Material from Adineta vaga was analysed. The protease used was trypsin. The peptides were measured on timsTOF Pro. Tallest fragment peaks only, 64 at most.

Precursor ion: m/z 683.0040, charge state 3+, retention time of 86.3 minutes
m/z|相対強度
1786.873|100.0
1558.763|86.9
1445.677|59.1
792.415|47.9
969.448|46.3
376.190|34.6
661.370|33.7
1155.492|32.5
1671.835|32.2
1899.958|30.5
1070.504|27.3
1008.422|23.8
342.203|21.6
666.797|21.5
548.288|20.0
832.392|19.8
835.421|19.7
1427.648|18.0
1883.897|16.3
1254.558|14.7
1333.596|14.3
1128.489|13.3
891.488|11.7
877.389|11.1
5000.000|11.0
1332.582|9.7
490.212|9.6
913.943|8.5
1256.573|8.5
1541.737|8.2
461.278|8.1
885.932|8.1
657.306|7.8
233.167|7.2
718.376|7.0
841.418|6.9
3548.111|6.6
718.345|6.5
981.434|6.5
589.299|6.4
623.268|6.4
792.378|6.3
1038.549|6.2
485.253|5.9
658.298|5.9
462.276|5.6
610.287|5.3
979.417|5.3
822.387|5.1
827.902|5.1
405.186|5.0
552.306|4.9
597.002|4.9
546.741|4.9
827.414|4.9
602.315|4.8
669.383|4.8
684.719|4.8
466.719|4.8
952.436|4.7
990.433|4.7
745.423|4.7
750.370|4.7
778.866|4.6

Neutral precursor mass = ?
2045.990 Da, from (m/z − 1.00728) × 3.

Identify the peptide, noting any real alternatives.
FLDILLDFTHNENNSVR, 0.90

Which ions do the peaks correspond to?
1786.873 = y15 | 1558.763 = y13 | 1445.677 = y12 | 969.448 = y8 | 376.190 = b3 | 1671.835 = y14 | 1899.958 = y16 | 1070.504 = y9 | 342.203 = LDI internal | 666.797 = y11++ | 832.392 = y7 | 1427.648 = y12-H2O | 1333.596 = y11 M+1 | 1332.582 = y11 | 1541.737 = y13-NH3 | 233.167 = a2 | 718.345 = y6 | 589.299 = y5 | 658.298 = y11-NH3++ | 827.902 = y14-NH3++ | 827.414 = y14-H2O++ | 952.436 = y8-NH3
Likely also present: YGSFDHIGMFVMLGC(+57.02)AIK (3+, m/z 682.66): 548.288 = y5 | 661.370 = y6 | 792.415 = y7 | 877.389 = b8 | 1008.422 = b9 | 1038.549 = y9 | 1155.492 = b10 | 1254.558 = b11